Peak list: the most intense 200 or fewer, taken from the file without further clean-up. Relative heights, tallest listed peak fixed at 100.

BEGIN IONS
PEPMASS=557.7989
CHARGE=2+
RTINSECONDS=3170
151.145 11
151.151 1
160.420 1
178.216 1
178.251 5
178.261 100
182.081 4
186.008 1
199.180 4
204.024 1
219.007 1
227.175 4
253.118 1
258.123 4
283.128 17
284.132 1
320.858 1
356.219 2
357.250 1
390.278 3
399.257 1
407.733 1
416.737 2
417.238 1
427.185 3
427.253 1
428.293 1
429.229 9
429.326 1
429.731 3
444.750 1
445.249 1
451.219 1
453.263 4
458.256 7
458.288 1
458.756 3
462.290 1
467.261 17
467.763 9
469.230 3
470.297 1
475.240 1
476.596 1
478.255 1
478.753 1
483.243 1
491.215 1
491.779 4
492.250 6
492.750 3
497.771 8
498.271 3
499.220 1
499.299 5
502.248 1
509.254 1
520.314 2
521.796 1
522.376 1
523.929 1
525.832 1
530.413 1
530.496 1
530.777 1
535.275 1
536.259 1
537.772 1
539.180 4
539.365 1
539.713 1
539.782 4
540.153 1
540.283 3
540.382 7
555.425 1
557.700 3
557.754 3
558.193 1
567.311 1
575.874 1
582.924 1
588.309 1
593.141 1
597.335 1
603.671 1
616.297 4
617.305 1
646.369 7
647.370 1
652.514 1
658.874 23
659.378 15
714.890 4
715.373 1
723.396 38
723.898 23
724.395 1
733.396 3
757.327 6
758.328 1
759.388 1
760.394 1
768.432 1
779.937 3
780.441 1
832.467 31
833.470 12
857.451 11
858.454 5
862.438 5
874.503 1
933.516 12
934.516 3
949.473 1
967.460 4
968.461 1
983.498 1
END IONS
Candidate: ARSAIFSVTY
Confidence: 99%
PTMs: none
Formula: C51H79N13O15
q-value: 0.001
From protein: Dedicator of cytokinesis protein 6 (DOCK6, Q96HP0)
Protein positions: 322-331
Species: Homo sapiens
Neutral mass: 1113.583 Da
Order not shown by the fragments: A1-I5
Fragment assignments: 832.467 b8, 467.261 b9²⁺, 283.128 y2, 933.516 b9, 833.470 b8 M+1, 467.763 b9²⁺ M+1, 458.256 b9-H2O²⁺, 646.369 b6, 499.299 b5, 616.297 y5, 182.081 y1, 934.516 b9 M+1, 469.230 y4, 733.396 b7, 458.756 b9-H2O²⁺ M+1, 416.737 b8²⁺, 407.733 b8-H2O²⁺, 451.219 y4-H2O, 647.370 b6 M+1, 617.305 y5 M+1, 417.238 b8²⁺ M+1, 284.132 y2 M+1

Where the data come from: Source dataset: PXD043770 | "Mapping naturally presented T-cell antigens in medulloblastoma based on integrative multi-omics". The biological material was derived from Homo sapiens. A protease was not used on the sample before the peptides were measured. Peptides were fragmented with CID and the spectra were recorded on Orbitrap Fusion Lumos.